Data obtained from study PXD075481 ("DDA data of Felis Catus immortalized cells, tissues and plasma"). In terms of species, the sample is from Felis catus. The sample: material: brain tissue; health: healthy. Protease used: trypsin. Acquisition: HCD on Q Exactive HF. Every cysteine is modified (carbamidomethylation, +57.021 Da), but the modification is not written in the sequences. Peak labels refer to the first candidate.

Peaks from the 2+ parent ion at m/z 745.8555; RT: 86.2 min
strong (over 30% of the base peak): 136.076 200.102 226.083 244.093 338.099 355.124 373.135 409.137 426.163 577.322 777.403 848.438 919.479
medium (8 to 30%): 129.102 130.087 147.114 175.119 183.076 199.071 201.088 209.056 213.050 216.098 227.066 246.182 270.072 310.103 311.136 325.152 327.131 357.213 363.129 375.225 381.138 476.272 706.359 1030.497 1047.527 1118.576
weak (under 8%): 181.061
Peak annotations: y1 +K = 147.11, y2 +V = 246.18, y3 +E = 375.23, y4 +T = 476.27, y5 +T = 577.32, y6 +E = 706.36, y7 +A = 777.40, y8 +A = 848.44, y9 +A = 919.48, y10 +Q = 1047.53, y11 +A = 1118.58, b2 +EN = 244.09, b3 +E = 373.14, y1-H2O = 129.10, y1-NH3 = 130.09, y3-H2O = 357.21, y10-NH3 = 1030.50, b2-H2O = 226.08, b2-NH3 = 227.07, b3-H2O = 355.12, b4-H2O = 426.16, a2 = 216.10, internal-EA-H2O = 183.08, internal-AQ = 200.10, internal-EA = 201.09
Sequence: ENEAQAAAETTEVK
Posterior probability: 0.99
Mods: none; Molecular formula: C60H99N17O27; Theoretical neutral mass: 1489.6896 Da; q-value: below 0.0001; Protein match: Brain abundant membrane attached signal protein 1 (BASP1, A0ABI7YMM6); Residues: 59-72; Species: Felis catus; Measured neutral mass: 1489.696 Da; Order not shown by the fragments: E1-N2